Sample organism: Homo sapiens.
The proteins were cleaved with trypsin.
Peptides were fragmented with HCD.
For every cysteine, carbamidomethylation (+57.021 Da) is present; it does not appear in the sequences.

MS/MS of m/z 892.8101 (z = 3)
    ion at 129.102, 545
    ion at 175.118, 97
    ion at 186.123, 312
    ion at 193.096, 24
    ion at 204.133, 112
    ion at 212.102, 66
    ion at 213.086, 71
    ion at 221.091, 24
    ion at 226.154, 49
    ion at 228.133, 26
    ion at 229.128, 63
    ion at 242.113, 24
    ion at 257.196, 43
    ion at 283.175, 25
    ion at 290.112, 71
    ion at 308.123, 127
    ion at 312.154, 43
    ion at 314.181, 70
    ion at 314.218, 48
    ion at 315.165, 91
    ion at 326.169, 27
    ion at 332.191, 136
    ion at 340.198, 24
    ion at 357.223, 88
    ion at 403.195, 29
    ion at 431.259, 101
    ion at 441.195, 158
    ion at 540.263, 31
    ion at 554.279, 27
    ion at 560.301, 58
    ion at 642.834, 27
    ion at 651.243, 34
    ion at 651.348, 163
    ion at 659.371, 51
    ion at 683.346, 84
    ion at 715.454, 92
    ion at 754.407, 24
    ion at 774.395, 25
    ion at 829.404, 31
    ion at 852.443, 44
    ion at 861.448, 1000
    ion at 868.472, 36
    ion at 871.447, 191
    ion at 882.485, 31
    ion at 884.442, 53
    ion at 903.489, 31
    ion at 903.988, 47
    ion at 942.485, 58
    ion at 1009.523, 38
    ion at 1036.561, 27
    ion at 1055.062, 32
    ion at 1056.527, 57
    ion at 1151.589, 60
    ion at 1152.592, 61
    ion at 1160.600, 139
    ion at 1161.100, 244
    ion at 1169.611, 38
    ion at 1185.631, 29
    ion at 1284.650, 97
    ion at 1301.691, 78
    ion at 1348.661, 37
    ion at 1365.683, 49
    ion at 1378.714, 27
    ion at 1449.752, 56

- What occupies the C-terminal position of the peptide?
  The residue is lysine (K).

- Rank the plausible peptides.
  (carb)-GKKPDIDITGPKVDINAPDVEVQGK [0.99]

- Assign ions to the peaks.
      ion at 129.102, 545 y1-H2O
    ion at 175.118, 97 ?
    ion at 186.123, 312 y2-H2O
    ion at 193.096, 24 ?
    ion at 204.133, 112 y2
    ion at 212.102, 66 b2-NH3
    ion at 213.086, 71 ?
    ion at 221.091, 24 ?
    ion at 226.154, 49 ?
    ion at 228.133, 26 ?
    ion at 229.128, 63 b2
    ion at 242.113, 24 ?
    ion at 257.196, 43 ?
    ion at 283.175, 25 int(GPK)
    ion at 290.112, 71 ?
    ion at 308.123, 127 ?
    ion at 312.154, 43 int(PDV)
    ion at 314.181, 70 y3-H2O
    ion at 314.218, 48 ?
    ion at 315.165, 91 y3-NH3
    ion at 326.169, 27 int(PDI)
    ion at 332.191, 136 y3
    ion at 340.198, 24 b3-NH3
    ion at 357.223, 88 b3
    ion at 403.195, 29 ?
    ion at 431.259, 101 y4
    ion at 441.195, 158 int(PDID)
    ion at 540.263, 31 int(PDVEV)
    ion at 554.279, 27 int(PDIDI)
    ion at 560.301, 58 y5
    ion at 642.834, 27 ?
    ion at 651.243, 34 ?
    ion at 651.348, 163 ?
    ion at 659.371, 51 y6
    ion at 683.346, 84 y13-H2O(2+)
    ion at 715.454, 92 ?
    ion at 754.407, 24 b14(2+)
    ion at 774.395, 25 y7
    ion at 829.404, 31 ?
    ion at 852.443, 44 ?
    ion at 861.448, 1000 ?
    ion at 868.472, 36 ?
    ion at 871.447, 191 y8
    ion at 882.485, 31 ?
    ion at 884.442, 53 ?
    ion at 903.489, 31 b17(2+)
    ion at 903.988, 47 b17(2+) 13C
    ion at 942.485, 58 y9
    ion at 1009.523, 38 b19(2+)
    ion at 1036.561, 27 ?
    ion at 1055.062, 32 ?
    ion at 1056.527, 57 y10
    ion at 1151.589, 60 ?
    ion at 1152.592, 61 y11-NH3
    ion at 1160.600, 139 y22(2+)
    ion at 1161.100, 244 y22(2+) 13C
    ion at 1169.611, 38 y11
    ion at 1185.631, 29 ?
    ion at 1284.650, 97 ?
    ion at 1301.691, 78 ?
    ion at 1348.661, 37 ?
    ion at 1365.683, 49 y13-H2O
    ion at 1378.714, 27 ?
    ion at 1449.752, 56 ?